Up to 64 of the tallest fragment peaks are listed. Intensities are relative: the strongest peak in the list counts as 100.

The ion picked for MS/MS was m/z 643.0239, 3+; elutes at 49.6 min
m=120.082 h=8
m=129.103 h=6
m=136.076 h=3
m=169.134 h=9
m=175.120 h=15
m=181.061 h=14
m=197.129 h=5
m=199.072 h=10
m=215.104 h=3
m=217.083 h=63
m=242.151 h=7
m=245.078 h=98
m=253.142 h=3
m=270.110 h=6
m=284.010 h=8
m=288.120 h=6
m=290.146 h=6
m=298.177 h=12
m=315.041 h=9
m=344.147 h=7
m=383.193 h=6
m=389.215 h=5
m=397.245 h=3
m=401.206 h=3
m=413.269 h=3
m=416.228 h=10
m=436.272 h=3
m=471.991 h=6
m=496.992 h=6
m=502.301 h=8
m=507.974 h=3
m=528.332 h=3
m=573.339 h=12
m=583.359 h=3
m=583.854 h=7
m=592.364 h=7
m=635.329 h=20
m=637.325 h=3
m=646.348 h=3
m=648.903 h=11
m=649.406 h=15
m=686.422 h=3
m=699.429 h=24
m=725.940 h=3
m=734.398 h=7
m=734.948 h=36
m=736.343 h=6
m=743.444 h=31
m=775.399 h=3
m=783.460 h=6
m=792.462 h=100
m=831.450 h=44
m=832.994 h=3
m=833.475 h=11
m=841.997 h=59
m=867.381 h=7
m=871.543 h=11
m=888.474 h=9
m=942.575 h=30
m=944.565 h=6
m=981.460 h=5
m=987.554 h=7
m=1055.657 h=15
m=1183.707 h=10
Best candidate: DEVDATLQIAKLNAAELL, probability 90%
Modified residues: none
Precursor mass error: +9.8 ppm
Matched intensity: 67%
Bond coverage: 10 of 17
From protein: Sister chromatid cohesion protein DCC1 (DSCC1, Q9BVC3)
Location: 6-23
Taxon: Homo sapiens
Neutral mass: 1926.050 Da
Peak identities: 743.444 -> y7, 871.543 -> y8, 436.272 -> y8^2+, 942.575 -> y9, 1055.657 -> y10, 528.332 -> y10^2+, 1183.707 -> y11, 592.364 -> y11^2+, 648.903 -> y12^2+, 699.429 -> y13^2+, 734.948 -> y14^2+, 792.462 -> y15^2+, 841.997 -> y16^2+, 245.078 -> b2, 344.147 -> b3, 583.359 -> y11-H2O^2+, 583.854 -> y11-NH3^2+, 725.940 -> y14-H2O^2+, 783.460 -> y15-H2O^2+, 832.994 -> y16-H2O^2+, 833.475 -> y16-NH3^2+, 217.083 -> a2, 215.104 -> int(VD), 242.151 -> int(LQ), 270.110 -> int(DAT-H2O), 288.120 -> int(DAT), 401.206 -> int(DATL), 649.406 -> y12^2+ M+1

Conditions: Material from Homo sapiens was analysed. The spectra were recorded with HCD fragmentation.